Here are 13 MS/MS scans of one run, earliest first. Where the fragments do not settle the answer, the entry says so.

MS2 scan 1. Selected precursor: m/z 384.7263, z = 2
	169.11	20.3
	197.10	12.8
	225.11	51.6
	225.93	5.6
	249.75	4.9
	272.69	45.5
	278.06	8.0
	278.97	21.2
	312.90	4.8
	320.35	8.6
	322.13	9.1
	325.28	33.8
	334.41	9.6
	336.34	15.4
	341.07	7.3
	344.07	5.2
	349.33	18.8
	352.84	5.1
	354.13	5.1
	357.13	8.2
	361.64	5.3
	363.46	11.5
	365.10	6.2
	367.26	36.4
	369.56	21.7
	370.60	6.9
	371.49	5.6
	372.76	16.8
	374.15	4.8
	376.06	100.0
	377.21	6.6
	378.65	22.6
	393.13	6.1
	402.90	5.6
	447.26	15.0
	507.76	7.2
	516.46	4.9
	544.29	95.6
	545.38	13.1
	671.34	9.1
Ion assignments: none made
Rank 1: unassigned

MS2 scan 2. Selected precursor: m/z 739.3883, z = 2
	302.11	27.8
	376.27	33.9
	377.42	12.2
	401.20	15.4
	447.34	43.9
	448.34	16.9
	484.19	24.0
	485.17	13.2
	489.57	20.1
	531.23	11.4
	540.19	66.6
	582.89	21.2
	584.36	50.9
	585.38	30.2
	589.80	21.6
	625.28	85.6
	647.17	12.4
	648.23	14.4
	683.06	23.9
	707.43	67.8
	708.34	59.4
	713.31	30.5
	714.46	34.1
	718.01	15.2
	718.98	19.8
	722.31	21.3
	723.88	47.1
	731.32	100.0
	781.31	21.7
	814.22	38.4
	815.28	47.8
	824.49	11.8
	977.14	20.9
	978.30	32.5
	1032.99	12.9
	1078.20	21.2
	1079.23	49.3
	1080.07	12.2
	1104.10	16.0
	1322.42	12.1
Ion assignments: none made
Rank 1: no confident match

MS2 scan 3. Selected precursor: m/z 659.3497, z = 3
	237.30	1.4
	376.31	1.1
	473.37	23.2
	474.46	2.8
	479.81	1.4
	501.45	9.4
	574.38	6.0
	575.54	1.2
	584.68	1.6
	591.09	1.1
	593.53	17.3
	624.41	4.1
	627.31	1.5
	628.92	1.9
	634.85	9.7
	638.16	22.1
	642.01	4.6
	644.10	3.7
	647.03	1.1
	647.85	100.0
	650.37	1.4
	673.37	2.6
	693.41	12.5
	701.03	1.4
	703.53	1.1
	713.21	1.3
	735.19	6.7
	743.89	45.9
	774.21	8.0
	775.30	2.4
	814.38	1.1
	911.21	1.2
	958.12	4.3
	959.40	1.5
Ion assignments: none made
Rank 1: no confident match

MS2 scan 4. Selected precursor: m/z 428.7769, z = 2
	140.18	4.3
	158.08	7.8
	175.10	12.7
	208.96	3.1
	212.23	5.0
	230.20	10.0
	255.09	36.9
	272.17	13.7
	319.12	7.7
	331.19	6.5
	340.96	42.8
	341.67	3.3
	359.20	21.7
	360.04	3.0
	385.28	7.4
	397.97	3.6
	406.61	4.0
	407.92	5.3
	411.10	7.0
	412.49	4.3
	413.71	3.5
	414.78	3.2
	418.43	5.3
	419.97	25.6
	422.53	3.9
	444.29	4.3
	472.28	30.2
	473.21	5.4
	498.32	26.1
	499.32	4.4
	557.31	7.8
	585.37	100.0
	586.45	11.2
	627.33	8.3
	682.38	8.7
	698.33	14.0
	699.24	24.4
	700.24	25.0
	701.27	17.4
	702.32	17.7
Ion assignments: none made
Rank 1: no peptide assigned

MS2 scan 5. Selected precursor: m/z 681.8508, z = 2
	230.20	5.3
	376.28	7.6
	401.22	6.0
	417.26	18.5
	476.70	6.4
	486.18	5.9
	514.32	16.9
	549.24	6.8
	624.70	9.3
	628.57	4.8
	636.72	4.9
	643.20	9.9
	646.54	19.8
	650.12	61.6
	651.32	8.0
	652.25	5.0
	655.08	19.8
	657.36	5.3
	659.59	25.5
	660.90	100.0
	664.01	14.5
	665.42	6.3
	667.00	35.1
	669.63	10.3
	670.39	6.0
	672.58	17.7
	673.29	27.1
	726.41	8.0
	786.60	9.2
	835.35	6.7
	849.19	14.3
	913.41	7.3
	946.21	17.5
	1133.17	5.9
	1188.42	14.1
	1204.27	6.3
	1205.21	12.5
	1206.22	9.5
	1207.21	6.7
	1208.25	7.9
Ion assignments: none made
Rank 1: unidentified

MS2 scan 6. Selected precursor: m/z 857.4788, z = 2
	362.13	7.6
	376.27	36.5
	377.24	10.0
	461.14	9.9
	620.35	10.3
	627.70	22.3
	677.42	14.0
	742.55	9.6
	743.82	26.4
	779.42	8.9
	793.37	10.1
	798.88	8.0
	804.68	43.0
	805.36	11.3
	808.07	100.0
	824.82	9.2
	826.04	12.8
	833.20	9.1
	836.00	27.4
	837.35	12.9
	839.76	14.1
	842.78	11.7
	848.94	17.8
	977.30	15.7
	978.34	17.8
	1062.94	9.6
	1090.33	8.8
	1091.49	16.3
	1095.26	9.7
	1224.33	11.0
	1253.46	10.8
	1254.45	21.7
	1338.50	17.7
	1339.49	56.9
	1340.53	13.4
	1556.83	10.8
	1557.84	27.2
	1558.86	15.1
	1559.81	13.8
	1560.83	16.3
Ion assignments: none made
Rank 1: no confident match

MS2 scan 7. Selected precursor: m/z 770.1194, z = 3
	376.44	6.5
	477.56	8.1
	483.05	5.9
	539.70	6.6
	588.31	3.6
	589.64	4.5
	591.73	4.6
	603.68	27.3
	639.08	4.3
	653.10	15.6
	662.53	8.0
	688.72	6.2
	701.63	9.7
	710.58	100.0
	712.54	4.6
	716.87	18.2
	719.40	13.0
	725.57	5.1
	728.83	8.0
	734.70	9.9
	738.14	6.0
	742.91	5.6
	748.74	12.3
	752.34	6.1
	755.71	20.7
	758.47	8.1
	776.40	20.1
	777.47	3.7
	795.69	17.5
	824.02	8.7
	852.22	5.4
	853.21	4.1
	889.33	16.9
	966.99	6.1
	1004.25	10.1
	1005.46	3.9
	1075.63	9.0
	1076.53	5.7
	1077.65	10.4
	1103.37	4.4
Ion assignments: none made
Rank 1: no reliable match

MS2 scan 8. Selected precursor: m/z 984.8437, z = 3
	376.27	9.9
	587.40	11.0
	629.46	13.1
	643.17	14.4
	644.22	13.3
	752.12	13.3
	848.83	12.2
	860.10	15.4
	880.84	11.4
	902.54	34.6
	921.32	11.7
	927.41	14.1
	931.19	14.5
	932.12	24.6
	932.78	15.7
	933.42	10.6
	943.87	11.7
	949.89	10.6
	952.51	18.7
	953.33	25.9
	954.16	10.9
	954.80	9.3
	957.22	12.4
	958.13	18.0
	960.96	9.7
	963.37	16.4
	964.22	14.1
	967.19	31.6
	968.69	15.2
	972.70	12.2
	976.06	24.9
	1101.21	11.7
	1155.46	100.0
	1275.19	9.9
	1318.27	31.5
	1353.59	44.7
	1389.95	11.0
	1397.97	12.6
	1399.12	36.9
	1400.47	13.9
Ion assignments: none made
Rank 1: no confident match

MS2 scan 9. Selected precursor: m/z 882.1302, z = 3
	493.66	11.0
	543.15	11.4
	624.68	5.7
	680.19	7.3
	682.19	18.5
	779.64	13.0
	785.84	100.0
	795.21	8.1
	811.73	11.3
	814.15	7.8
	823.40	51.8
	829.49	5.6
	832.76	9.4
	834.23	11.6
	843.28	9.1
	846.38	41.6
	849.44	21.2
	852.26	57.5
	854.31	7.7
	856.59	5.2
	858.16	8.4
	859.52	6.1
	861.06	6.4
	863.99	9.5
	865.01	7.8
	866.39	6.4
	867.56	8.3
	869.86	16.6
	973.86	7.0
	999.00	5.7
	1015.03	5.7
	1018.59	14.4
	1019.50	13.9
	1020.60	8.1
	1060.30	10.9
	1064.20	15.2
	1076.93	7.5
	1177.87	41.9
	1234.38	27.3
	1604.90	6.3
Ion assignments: none made
Rank 1: no reliable match

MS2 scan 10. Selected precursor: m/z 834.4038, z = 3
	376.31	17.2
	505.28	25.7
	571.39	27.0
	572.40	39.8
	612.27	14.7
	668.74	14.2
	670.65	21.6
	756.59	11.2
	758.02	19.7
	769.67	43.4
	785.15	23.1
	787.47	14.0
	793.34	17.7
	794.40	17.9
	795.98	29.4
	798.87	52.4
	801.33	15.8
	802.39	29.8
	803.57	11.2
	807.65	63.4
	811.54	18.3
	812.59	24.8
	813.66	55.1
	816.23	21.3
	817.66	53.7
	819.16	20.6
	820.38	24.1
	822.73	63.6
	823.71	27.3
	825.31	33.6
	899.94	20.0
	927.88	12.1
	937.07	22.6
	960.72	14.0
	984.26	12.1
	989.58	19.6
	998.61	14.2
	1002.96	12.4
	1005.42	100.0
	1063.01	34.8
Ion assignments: none made
Rank 1: unidentified

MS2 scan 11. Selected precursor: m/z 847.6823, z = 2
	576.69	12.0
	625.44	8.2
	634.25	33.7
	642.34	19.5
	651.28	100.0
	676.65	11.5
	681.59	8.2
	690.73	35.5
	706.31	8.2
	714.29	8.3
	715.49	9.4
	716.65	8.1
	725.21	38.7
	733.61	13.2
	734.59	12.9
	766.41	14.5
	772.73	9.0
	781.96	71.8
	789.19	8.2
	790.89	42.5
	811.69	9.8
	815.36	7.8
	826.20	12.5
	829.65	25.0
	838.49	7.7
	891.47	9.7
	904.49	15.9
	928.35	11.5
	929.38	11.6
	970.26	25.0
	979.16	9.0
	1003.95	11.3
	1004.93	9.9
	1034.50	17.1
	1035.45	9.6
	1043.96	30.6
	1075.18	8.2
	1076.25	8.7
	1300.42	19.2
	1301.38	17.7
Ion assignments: none made
Rank 1: no peptide assigned

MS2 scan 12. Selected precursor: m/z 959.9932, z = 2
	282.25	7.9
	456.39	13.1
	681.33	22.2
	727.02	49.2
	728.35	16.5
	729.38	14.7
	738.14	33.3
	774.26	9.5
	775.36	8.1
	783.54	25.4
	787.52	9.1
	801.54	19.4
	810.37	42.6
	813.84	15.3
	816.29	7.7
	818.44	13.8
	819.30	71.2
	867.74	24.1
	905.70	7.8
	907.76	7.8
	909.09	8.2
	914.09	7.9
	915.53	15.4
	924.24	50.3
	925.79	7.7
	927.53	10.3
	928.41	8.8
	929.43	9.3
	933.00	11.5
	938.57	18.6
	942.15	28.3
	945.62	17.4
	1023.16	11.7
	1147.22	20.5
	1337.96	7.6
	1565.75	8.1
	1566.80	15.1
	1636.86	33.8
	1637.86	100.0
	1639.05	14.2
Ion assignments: none made
Rank 1: unknown

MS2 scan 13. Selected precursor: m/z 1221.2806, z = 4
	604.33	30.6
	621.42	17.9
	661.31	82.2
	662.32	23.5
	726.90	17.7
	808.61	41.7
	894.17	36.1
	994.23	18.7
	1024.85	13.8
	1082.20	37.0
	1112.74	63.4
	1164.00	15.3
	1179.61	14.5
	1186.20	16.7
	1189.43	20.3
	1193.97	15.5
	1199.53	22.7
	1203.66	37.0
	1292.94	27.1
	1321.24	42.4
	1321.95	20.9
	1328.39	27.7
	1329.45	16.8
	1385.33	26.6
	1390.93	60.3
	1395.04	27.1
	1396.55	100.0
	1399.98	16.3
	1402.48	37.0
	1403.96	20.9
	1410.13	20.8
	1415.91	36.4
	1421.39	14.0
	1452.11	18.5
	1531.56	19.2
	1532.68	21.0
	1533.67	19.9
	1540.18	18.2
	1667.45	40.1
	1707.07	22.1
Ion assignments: none made
Rank 1: unidentified

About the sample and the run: The sample analysed here came from Homo sapiens. The study tests whether modulating Wnt signalling (WNT3A, WNT4, WNT5A, WNT5B, WNT5A plus WNT5B, or the tankyrase inhibitor G007-LK) helps hiPSC-derived stage 7 insulin-producing cells mature toward adult human islets. Cells from three hiPSC lines at stages S6, S7 day 7, S7 day 14 and Wnt-modulated S7 cells, together with pooled adult human islets, were compared by TMT 11-plex global proteomics. Each LC-MS run is one basic-pH fraction of a multiplexed pool, so each run holds all conditions. Conditions of this sample: run type: fraction series; material: hiPSC-derived pancreatic endocrine cells and adult pancreatic islets (mixed in TMT pool); extract: basic pH reversed-phase peptide fraction. The protease used was trypsin. How were the spectra acquired? On Orbitrap Fusion, using CID. Fragment masses are of low resolution, good to about 0.5 m/z.